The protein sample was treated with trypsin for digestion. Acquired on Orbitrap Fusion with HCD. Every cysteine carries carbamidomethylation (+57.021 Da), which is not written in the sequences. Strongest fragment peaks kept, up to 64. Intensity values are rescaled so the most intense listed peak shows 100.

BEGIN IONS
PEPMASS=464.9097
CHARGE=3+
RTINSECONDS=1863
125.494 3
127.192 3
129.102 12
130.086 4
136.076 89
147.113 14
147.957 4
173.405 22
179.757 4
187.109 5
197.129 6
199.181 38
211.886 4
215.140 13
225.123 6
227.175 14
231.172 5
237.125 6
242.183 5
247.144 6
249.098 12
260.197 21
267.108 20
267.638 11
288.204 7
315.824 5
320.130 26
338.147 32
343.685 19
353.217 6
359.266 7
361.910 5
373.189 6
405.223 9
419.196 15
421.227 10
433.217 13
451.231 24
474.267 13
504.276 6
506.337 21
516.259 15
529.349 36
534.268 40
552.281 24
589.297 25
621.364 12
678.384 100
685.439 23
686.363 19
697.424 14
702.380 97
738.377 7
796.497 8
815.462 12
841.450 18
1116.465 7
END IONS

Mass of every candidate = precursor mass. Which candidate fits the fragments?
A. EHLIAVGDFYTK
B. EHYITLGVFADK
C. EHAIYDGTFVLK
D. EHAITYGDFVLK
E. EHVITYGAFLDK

D, i.e. EHAITYGDFVLK.

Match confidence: high, 99%
Assigned peaks: y1-H2O (129.102); y1-NH3 (130.086); immonium Y (136.076); y1 (147.113); internal IT-H2O (197.129); internal IT (215.140); internal FV (247.144); b2-H2O (249.098); y2 (260.197); b2 (267.108); b5-H2O++ (267.638); b3 (338.147); y3 (359.266); internal GDFV (419.196); y7++ (421.227); b4-H2O (433.217); b4 (451.231); y4 (506.337); b5-H2O (534.268); b5 (552.281); y5 (621.364); y6 (678.384); y7 (841.450)